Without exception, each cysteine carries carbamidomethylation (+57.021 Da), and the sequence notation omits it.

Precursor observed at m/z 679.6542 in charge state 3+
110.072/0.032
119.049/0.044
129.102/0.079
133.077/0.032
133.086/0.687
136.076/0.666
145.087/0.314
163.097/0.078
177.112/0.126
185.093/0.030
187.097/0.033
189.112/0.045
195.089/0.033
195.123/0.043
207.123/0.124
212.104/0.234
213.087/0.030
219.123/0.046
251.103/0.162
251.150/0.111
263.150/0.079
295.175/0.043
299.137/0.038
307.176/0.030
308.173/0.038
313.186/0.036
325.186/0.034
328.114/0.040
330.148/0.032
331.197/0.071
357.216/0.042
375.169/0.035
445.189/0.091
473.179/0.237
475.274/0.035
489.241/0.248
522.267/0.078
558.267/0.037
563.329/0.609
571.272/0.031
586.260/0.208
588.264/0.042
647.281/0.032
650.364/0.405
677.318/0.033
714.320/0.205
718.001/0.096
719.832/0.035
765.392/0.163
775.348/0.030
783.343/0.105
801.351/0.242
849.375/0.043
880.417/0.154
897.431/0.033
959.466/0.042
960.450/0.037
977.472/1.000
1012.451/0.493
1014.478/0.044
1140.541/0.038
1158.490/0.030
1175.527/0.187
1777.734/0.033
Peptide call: YGHIQSPNYPDDYRPSK - probable
Calculated monoisotopic mass: 2035.9388 Da
Error: +1.0 ppm
Explained intensity: 38%
Cleavages seen: 7 of 16
Species: Homo sapiens
Precursor neutral mass: 2035.941 Da
Residues the ladder does not order: Y1-Q5, S6-N8, Y13-R14, P15-K17
Explained peaks:
110.072/0.032 [immonium H]
119.049/0.044 [?]
129.102/0.079 [y1-H2O]
133.077/0.032 [?]
133.086/0.687 [?]
136.076/0.666 [immonium Y]
145.087/0.314 [?]
163.097/0.078 [?]
177.112/0.126 [?]
185.093/0.030 [?]
187.097/0.033 [?]
189.112/0.045 [?]
195.089/0.033 [?]
195.123/0.043 [?]
207.123/0.124 [?]
212.104/0.234 [?]
213.087/0.030 [?]
219.123/0.046 [?]
251.103/0.162 [?]
251.150/0.111 [?]
263.150/0.079 [?]
295.175/0.043 [?]
299.137/0.038 [internal-SPN]
307.176/0.030 [?]
308.173/0.038 [internal-GHI]
313.186/0.036 [y3-H2O]
325.186/0.034 [?]
328.114/0.040 [internal-PDD]
330.148/0.032 [?]
331.197/0.071 [y3]
357.216/0.042 [?]
375.169/0.035 [internal-PNY]
445.189/0.091 [?]
473.179/0.237 [?]
475.274/0.035 [?]
489.241/0.248 [y8^2+]
522.267/0.078 [?]
558.267/0.037 [?]
563.329/0.609 [?]
571.272/0.031 [?]
586.260/0.208 [?]
588.264/0.042 [?]
647.281/0.032 [internal-PDDYR]
650.364/0.405 [y5]
677.318/0.033 [?]
714.320/0.205 [?]
718.001/0.096 [?]
719.832/0.035 [y12^2+]
765.392/0.163 [y6]
775.348/0.030 [y13-NH3^2+]
783.343/0.105 [?]
801.351/0.242 [?]
849.375/0.043 [?]
880.417/0.154 [y7]
897.431/0.033 [b8]
959.466/0.042 [y8-H2O]
960.450/0.037 [y8-NH3]
977.472/1.000 [y8]
1012.451/0.493 [?]
1014.478/0.044 [?]
1140.541/0.038 [y9]
1158.490/0.030 [?]
1175.527/0.187 [?]
1777.734/0.033 [?]

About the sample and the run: Source species: Homo sapiens. Precursor fragmentation: HCD.